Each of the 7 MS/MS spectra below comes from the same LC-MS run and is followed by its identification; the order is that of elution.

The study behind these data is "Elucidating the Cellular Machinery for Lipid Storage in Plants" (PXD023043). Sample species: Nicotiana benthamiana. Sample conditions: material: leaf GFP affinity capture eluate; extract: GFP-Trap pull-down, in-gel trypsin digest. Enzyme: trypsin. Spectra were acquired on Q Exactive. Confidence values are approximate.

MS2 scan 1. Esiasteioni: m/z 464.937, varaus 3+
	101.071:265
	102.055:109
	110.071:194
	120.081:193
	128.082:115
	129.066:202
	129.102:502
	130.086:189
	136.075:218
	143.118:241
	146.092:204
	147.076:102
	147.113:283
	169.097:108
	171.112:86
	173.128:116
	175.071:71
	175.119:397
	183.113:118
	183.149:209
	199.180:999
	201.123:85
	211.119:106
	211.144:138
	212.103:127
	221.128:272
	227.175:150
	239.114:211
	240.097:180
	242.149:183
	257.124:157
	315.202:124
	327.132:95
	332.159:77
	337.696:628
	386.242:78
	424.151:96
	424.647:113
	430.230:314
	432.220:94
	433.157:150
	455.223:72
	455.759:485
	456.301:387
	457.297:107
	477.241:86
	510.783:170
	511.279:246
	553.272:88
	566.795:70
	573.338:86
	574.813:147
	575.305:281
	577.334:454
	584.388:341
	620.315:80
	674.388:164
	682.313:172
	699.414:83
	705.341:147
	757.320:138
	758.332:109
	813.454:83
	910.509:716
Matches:
#1 IIQQPNDKPALR: 0.99
Elemental formula: C61H105N19O18
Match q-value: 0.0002
Order not shown by the fragments: K8-L11
Explained peaks:
y1	175.119
y5	584.388
y6	699.414
y7	813.454
y8	910.509
y8 2+	455.759
b2	227.175
y9-H2O 2+	510.783
y9-NH3 2+	511.279
y10-H2O 2+	574.813
y10-NH3 2+	575.305
a2	199.180
int PND	327.132
int PNDK	455.223
immonium Q	101.071

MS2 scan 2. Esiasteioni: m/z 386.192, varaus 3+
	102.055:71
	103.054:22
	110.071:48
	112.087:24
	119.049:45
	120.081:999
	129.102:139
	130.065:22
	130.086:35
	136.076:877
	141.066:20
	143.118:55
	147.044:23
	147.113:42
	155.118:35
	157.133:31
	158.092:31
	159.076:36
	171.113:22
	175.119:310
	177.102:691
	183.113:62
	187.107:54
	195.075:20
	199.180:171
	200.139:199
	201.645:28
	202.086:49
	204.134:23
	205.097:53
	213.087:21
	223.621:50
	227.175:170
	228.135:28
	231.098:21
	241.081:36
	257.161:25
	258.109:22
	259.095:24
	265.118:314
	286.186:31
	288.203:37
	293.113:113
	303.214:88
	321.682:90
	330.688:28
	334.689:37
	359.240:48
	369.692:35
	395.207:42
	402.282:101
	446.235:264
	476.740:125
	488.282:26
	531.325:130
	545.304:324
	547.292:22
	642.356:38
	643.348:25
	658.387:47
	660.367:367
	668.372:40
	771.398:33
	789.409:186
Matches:
#1 GFYEEEVKR: 0.99
Elemental formula: C52H77N13O17
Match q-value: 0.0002
Order not shown by the fragments: G1-F2
Explained peaks:
y1	175.119
y2	303.214
y3	402.282
y3 2+	201.645
y4	531.325
y5	660.367
y5 2+	330.688
y6	789.409
y6 2+	395.207
y7 2+	476.740
b2	205.097
y1-NH3	158.092
y2-NH3	286.186
y4-H2O 2+	257.161
y5-H2O	642.356
y5-H2O 2+	321.682
y6-H2O	771.398
a2	177.102
int EE-CO	231.098
int EE-H2O	241.081
int EE	259.095
int YE-CO	265.118
int YE	293.113
immonium E	102.055
immonium R-NH3	112.087
immonium F	120.081
immonium Y	136.076

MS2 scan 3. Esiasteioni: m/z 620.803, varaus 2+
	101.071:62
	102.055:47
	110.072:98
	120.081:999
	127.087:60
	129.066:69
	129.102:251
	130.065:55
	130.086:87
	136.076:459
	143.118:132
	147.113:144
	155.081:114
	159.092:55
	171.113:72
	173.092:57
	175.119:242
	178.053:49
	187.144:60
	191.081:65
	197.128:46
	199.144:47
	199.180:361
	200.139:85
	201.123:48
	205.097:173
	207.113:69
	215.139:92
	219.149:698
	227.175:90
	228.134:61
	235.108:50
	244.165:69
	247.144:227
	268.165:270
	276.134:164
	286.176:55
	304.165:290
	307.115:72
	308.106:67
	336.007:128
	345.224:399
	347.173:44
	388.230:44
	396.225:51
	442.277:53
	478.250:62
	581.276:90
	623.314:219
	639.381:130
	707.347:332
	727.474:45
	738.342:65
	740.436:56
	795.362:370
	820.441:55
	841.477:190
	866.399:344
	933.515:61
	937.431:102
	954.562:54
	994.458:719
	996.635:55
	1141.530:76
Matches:
#1 VFGAAGDYDGIR: 0.99
Elemental formula: C55H81N15O18
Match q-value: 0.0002
Order not shown by the fragments: Y8-D9, G10-I11
Explained peaks:
y1	175.119
y3	345.224
y5	623.314
y6	738.342
y7	795.362
y8	866.399
y9	937.431
y10	994.458
y11	1141.530
b2	247.144
b3	304.165
a2	219.149
int GA-CO	101.071
int GA	129.066
int GI-CO	143.118
int GI	171.113
int FG	205.097
int FGA	276.134
int FGAA	347.173
immonium F	120.081
immonium Y	136.076

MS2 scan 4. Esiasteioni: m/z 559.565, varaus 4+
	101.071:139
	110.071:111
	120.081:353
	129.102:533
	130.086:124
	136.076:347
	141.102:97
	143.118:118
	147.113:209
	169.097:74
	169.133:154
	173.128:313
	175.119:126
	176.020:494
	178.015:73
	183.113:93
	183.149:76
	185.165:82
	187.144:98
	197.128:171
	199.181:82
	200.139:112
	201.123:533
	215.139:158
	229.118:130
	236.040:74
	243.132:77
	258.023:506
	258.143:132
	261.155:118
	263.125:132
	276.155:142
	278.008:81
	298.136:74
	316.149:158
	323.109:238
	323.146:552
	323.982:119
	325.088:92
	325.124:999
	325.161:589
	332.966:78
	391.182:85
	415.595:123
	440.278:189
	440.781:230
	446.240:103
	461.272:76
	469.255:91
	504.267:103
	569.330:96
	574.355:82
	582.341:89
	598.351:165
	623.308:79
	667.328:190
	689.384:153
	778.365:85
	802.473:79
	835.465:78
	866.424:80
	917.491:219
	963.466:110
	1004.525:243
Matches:
#1 DLKEHVIKPVIPAQYLDEK: 0.99
Elemental formula: C103H167N25O30
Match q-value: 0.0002
Order not shown by the fragments: D1-L2, K3-H5, V6-I7, K8-P12, A13-Q14
Explained peaks:
y1	147.113
y2	276.155
y3	391.182
y4	504.267
y5	667.328
y7	866.424
b2	229.118
b5	623.308
b7	835.465
y1-H2O	129.102
y1-NH3	130.086
y2-H2O	258.143
y5-H2O 2+	325.161
y6-NH3	778.365
a2	201.123
immonium Q	101.071
immonium H	110.071
immonium Y	136.076

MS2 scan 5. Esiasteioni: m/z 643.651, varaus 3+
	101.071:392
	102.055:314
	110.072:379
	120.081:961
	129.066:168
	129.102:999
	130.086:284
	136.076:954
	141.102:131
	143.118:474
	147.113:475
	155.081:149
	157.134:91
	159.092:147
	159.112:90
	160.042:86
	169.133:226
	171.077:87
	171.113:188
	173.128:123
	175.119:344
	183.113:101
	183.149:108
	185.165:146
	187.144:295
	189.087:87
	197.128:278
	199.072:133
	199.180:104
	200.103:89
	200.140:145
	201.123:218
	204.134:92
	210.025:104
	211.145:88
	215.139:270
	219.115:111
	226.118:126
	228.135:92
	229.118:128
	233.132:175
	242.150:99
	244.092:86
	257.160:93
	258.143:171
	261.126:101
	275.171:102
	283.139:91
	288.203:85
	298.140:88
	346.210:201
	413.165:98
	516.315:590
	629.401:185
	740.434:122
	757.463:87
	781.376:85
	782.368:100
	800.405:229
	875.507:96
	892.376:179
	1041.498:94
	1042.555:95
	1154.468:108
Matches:
#1 ESVDLHDNFDQIGLAQK: 0.90
Elemental formula: C83H129N23O30
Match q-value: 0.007
Order not shown by the fragments: E1-D10, G13-L14
Explained peaks:
y1	147.113
y2	275.171
y3	346.210
y5	516.315
y6	629.401
y7	757.463
y1-H2O	129.102
y1-NH3	130.086
y2-H2O	257.160
y2-NH3	258.143
y7-NH3	740.434
b2-H2O	199.072
b3-H2O	298.140
b4-H2O	413.165
b8-H2O	892.376
b10-H2O	1154.468
a1	102.055
a2	189.087
int GLA	242.150
immonium Q	101.071
immonium H	110.072
immonium F	120.081

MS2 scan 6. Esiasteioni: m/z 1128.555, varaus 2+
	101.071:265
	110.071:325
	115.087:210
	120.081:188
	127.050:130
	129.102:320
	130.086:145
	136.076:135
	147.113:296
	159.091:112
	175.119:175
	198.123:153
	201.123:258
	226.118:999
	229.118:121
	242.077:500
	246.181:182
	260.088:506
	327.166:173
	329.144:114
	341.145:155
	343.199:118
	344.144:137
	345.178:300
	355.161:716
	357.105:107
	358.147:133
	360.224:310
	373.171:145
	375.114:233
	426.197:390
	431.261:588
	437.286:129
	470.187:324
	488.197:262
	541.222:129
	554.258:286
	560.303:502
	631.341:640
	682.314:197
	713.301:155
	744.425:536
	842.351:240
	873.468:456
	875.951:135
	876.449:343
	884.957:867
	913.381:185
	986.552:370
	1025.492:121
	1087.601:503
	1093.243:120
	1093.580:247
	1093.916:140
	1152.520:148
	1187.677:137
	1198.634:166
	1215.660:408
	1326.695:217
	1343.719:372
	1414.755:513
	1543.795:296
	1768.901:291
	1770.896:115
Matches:
#1 GSDIDPQEAQQTLELAEANVK: 0.99
Elemental formula: C94H154N26O38
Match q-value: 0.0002
Order not shown by the fragments: G1-D3, P6-Q7
Explained peaks:
y1	147.113
y2	246.181
y3	360.224
y4	431.261
y5	560.303
y6	631.341
y7	744.425
y8	873.468
y9	986.552
y10	1087.601
y11	1215.660
y12	1343.719
y13	1414.755
y14	1543.795
y16	1768.901
y16 2+	884.957
b3	260.088
b4	373.171
b5	488.197
b8	842.351
b9	913.381
y1-H2O	129.102
y1-NH3	130.086
y3-NH3	343.199
y11-NH3	1198.634
y12-NH3	1326.695
y16-H2O 2+	875.951
y16-NH3 2+	876.449
b2-H2O	127.050
b3-H2O	242.077
b4-H2O	355.161
b5-H2O	470.187
a4	345.178
int PQ-CO	198.123
int DI-CO	201.123
int PQ	226.118
int DI	229.118
int QEA	329.144
int DPQ	341.145
int DID	344.144
int PQEA	426.197
int PQEAQ	554.258
int PQEAQQ	682.314
immonium Q	101.071

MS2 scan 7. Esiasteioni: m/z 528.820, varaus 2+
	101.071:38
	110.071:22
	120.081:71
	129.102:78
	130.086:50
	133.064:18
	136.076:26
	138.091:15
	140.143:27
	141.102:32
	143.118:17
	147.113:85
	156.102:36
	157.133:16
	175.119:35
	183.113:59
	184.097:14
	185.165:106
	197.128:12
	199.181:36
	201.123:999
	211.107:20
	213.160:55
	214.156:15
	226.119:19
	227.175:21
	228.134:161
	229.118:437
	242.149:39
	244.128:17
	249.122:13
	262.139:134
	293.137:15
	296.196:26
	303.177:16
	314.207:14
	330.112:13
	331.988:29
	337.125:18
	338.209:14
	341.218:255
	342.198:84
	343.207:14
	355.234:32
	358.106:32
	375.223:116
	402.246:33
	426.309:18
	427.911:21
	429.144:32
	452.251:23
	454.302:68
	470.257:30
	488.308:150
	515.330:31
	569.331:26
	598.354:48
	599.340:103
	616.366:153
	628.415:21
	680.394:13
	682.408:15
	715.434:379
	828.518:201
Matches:
#1 DLIVQLLDK: 0.99
Elemental formula: C48H85N11O15
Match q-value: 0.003
Order not shown by the fragments: D1-L2
Explained peaks:
y1	147.113
y2	262.139
y3	375.223
y4	488.308
y5	616.366
y6	715.434
y7	828.518
b2	229.118
b3	342.198
b5	569.331
b6	682.408
y1-H2O	129.102
y1-NH3	130.086
y2-H2O	244.128
y5-H2O	598.354
y5-NH3	599.340
b2-H2O	211.107
a2	201.123
a3	314.207
int IV-CO	185.165
int LI-CO	199.181
int IV	213.160
int QL-CO	214.156
int LI	227.175
int VQ	228.134
int QL	242.149
int IVQ	341.218
int QLL	355.234
int LIVQ	454.302
int QLLD	470.257
immonium Q	101.071